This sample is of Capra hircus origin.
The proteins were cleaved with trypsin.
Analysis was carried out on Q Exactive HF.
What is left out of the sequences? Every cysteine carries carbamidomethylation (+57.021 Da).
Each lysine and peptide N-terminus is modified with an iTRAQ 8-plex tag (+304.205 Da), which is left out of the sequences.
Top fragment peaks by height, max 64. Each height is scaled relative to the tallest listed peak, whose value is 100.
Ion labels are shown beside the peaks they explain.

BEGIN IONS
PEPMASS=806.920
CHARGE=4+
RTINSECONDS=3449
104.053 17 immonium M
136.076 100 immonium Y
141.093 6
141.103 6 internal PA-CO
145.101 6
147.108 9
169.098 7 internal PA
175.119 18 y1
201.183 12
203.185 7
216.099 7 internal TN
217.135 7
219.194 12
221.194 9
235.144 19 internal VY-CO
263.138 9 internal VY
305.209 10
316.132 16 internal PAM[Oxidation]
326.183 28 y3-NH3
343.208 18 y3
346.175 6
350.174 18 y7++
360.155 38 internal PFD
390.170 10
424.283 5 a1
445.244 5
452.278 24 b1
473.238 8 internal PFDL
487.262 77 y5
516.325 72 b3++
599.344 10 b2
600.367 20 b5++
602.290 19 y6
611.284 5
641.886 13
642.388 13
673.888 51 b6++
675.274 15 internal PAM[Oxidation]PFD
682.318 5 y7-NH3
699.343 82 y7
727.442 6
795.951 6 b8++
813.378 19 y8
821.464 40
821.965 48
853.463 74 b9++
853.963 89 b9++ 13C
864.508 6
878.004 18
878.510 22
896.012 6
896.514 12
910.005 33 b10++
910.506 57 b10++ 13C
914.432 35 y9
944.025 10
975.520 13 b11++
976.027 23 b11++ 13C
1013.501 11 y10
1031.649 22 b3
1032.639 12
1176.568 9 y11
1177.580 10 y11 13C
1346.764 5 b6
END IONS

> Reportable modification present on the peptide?
Yes, the peptide is modified: oxidation on M6.

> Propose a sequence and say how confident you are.
1. FFKPAM[Oxidation]PFDLMVYVTNPDGSPAR - 99%

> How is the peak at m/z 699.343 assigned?
m/z 699.343 is identified as y7, representing the last 7 residues (PDGSPAR), charge 1+.

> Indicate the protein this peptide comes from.
Complement C3 (C3, Q2UVX4, Bos taurus), residues 362 to 384; the same sequence is also encoded elsewhere (other genes: 11).

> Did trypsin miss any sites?
Zero missed sites.

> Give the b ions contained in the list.
b1, b2, b3, b5, b6, b8, b9, b10 and b11.